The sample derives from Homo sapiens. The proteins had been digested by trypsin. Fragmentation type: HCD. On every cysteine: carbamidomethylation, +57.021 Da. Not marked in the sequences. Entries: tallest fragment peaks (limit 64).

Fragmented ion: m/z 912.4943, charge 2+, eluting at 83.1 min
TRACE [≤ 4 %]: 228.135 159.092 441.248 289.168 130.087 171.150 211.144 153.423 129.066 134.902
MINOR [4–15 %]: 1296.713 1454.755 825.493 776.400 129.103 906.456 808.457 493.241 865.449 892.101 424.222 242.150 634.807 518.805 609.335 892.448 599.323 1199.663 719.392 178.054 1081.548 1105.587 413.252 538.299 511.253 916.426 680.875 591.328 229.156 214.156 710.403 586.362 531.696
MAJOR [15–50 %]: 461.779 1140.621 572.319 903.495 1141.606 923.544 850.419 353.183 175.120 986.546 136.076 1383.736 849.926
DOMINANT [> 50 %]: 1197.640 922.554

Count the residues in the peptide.
19 amino acid residues.

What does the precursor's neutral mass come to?
Computed: 1822.974 Da. Method: (m/z − 1.00728) × 2.

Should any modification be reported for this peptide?
No reportable modification.

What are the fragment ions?
| m/z | ion |
|---|---|
| 175.120 | y1 +R |
| 572.319 | y5 |
| 719.392 | y6 +F |
| 776.400 | y7 +G |
| 986.546 | y9 +PL |
| 1140.621 | y11 +PG |
| 1197.640 | y12 +G |
| 599.323 | y12²⁺ |
| 1296.713 | y13 +V |
| 1383.736 | y14 +S |
| 1454.755 | y15 +A |
| 242.150 | b2 +QL |
| 441.248 | b5 +GAA |
| 1105.587 | b13 |
| 353.183 | b4-NH3 |
| 424.222 | b5-NH3 |
| 511.253 | b6-NH3 |
| 609.335 | b7-H2O |
| 214.156 | a2 |
| 413.252 | a5 |
| 903.495 | precursor-H2O²⁺ |
| 129.066 | int(GA) |
| 211.144 | int(PL) |

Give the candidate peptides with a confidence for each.
QLGAASVGPGPLGFPATQR
Confidence: very high

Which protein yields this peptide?
Uncharacterized protein C14orf93 (C14orf93, Q9H972), residues 161 to 179.